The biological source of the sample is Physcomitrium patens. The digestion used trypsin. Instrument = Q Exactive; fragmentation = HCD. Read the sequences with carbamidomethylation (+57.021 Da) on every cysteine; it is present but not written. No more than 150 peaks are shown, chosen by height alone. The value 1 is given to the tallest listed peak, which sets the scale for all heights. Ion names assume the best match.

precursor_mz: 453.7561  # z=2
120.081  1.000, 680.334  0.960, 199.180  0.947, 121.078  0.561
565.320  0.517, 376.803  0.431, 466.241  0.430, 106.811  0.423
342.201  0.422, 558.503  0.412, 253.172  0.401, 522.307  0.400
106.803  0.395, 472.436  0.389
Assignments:
120.081  F immonium
199.180  a2
342.201  b3
466.241  y4
565.320  y5
680.334  y6
Call: LIDVGFSR
Estimated confidence: 0.90
Competing matches: nothing close
Molecular formula: C41H67N11O12 | Monoisotopic mass: 905.4971 Da | Error: +0.6 ppm | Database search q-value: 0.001 | Measured neutral mass: 905.498 Da | Order not shown by the fragments: G5-R8